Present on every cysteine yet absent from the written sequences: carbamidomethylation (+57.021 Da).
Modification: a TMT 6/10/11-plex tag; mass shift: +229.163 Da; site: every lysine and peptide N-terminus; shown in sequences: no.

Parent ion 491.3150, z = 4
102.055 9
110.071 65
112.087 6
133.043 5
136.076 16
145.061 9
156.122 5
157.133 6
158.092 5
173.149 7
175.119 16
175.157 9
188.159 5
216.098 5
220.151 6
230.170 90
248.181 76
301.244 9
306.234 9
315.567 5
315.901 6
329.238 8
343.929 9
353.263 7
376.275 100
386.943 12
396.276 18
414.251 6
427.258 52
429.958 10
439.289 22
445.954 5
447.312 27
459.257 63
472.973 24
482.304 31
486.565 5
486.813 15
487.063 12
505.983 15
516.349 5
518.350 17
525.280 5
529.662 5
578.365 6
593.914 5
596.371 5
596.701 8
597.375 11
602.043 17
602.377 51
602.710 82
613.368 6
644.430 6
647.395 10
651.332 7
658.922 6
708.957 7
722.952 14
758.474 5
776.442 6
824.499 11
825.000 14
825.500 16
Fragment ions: 376.275 (y1); 447.312 (y2); 518.350 (y3); 647.395 (y4); 776.442 (y5); 315.567 (b2^3); 353.263 (b3^3); 593.914 (b4^2); 396.276 (b4^3); 439.289 (b5^3); 722.952 (b6^2); 482.304 (b6^3); 758.474 (b7^2); 505.983 (b7^3); 529.662 (b8^3); 486.813 (parent-H2O^4); 487.063 (parent-NH3^4); 102.055 (imm. E); 230.170 (tag ion); 315.901 (b2^3+i)
Match: KKIEEEAAK - confident, 99%
Molecular formula: C77[13C]16H160N16[15N]4O24 | Calculated monoisotopic mass: 1961.2333 Da | Precursor error: -1.2 ppm | Matched intensity: 37% | Backbone bonds with an ion: 7 of 8 | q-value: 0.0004

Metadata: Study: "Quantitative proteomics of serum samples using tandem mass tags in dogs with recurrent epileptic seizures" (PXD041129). The material is from Canis lupus. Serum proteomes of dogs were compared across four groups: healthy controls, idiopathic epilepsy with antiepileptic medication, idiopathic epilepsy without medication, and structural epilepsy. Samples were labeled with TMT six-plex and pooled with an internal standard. The sample: material: serum. The peptides result from digestion with trypsin. MS used: Q Exactive.